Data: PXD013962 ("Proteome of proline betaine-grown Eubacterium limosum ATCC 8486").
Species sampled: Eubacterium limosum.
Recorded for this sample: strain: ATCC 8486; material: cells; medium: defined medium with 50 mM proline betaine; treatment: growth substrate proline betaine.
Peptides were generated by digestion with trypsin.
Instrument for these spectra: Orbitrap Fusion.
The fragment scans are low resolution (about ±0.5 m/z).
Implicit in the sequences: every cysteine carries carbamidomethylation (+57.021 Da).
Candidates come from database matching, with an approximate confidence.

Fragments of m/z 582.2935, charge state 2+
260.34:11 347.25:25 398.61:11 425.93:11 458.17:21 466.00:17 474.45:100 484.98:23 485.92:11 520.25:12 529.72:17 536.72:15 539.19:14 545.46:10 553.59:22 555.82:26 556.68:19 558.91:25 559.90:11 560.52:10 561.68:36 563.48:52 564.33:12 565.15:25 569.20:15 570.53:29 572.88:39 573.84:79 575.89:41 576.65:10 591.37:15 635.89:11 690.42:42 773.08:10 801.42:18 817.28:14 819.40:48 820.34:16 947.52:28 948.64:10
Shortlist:
- SEKEVEDSLK (0.99)
Elemental formula: C48H82N12O21
Theoretical neutral mass: 1162.5717 Da
Precursor error: +0.6 ppm
Matched intensity: 38%
Bond coverage: 6 of 9
Organism: Eubacterium limosum
Measured neutral mass: 1162.572 Da
Residues the ladder does not order: S1-E2, E6-D7, L9-K10
Assigned peaks: 260.34 [y2]; 347.25 [y3]; 591.37 [y5]; 690.42 [y6]; 819.40 [y7]; 947.52 [y8]; 474.45 [y8++]; 817.28 [b7]; 801.42 [y7-H2O]; 572.88 [prec-H2O++]; 820.34 [y7 isotope]; 948.64 [y8 isotope]